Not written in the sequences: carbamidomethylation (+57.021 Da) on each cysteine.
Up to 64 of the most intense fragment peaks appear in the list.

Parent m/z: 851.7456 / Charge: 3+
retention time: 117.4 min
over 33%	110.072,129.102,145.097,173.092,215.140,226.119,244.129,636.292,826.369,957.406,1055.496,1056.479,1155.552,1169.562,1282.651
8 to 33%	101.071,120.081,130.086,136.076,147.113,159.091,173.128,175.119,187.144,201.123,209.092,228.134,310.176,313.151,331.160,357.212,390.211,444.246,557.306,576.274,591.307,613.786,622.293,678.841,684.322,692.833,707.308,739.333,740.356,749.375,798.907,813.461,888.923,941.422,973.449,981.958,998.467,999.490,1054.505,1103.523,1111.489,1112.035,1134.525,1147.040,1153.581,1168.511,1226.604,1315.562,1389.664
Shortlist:
1. DKSLFWENNHLLVMSYGENTR (near certain)
PTMs: none
Formula: C113H169N31O35S
Precursor mass error: +1.2 ppm
Intensity explained: 66%
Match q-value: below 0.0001
From protein: ADP-ribosyl cyclase/cyclic ADP-ribose hydrolase 2 (Bst1, Q64277)
Observed mass: 2552.215 Da
What each peak is:
110.072 imm. H
120.081 imm. F
136.076 imm. Y
159.091 imm. W
173.128 internal SL-CO
175.119 y1
201.123 internal SL
226.119 b2-H2O
244.129 b2
313.151 b3-H2O
331.160 b3
390.211 y3
444.246 b4
576.274 y5
591.307 b5
636.292 b10^2
684.322 b11-NH3^2
692.833 b11^2
739.333 y6
749.375 b12^2
798.907 b13^2
826.369 y7
888.923 y15^2
957.406 y8
973.449 y16-NH3^2
981.958 y16^2
1055.496 y17^2
1056.479 y9
1103.523 y18-NH3^2
1112.035 y18^2
1134.525 b9
1147.040 y19-NH3^2
1155.552 y19^2
1169.562 y10
1282.651 y11

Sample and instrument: Sample species: Mus musculus. Recorded for this sample: genotype: wild type; material: intestine; extract: integral membrane fraction (carbonate-extracted); time: adult. Protease for the digest: trypsin.